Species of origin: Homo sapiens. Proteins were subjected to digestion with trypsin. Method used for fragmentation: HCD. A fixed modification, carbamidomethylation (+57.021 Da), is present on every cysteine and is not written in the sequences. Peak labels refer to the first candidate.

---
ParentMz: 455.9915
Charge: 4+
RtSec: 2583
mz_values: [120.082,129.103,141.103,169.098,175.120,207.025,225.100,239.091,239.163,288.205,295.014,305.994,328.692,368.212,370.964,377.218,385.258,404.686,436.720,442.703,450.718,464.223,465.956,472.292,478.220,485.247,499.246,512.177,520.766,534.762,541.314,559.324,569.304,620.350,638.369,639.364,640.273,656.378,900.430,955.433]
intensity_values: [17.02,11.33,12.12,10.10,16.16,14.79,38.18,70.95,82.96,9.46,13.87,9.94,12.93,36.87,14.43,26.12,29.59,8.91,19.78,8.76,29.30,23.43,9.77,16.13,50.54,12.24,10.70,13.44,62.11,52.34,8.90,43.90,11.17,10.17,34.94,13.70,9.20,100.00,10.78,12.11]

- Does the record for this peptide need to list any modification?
  Modifications to report: none.

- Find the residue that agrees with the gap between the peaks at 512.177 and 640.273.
  It works out to 128.096, which fits lysine (K) (residue mass 128.095).

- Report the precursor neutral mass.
  The value is 1819.937 Da, the product of (m/z − 1.00728) and 4.

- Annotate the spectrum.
  175.120 is y1, 288.205 is y2, 385.258 is y3, 472.292 is y4, 559.324 is y5, 656.378 is y6, 328.692 is y6²⁺, 377.218 is y7²⁺, 225.100 is b2, 512.177 is b5, 640.273 is b6, 900.430 is b8, 450.718 is b8²⁺, 499.246 is b9²⁺, 534.762 is b10²⁺, 541.314 is y5-H2O, 638.369 is y6-H2O, 368.212 is y7-H2O²⁺, 141.103 is internal PA-CO, 169.098 is internal PA, 120.082 is imm(F)

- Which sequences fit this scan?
  SHDGDKFIPAPPSSPLR
Certainty: high, 99%

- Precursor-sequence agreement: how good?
  m/z calculated: 455.9877. Resulting error: +8.3 ppm.

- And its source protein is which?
  CCR4-NOT transcription complex subunit 10 (CNOT10, Q9H9A5), residues 508 to 524.